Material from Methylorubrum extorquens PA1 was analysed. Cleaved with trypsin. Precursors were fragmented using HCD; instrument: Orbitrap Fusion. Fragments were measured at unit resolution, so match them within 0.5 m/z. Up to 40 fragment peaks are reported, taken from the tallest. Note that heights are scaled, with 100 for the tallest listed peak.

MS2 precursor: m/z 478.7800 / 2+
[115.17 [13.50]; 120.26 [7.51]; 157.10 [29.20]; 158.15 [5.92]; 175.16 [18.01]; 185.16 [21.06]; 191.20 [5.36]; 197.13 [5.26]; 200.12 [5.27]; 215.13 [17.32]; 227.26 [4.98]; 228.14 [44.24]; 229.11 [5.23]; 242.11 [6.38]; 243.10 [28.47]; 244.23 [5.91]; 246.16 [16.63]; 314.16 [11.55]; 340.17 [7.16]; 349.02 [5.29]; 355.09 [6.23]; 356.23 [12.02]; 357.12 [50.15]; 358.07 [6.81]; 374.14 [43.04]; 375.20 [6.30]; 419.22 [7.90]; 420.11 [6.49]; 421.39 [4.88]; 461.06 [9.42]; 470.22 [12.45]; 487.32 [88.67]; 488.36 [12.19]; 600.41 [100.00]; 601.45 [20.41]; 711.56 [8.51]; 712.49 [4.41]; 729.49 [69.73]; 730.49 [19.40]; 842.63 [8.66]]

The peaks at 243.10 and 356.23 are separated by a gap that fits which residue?
Delta = 113.13; match: leucine or isoleucine (L/I) (residue mass 113.08).

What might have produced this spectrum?
#1 NQLLEIAR (very strong, 99%)

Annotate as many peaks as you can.
175.16  y1
246.16  y2
488.36  y4
601.45  y5
842.63  y7
243.10  b2
356.23  b3
711.56  b6
157.10  y1-H2O
228.14  y2-H2O
215.13  a2
712.49  b6 M+1

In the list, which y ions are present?
y1, y2, y4, y5 and y7.

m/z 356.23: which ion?
m/z 356.23 is labelled b3, which refers to the first 3 residues (NQL), charge 1+.

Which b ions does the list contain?
b2, b3 and b6.

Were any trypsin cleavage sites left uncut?
None were missed.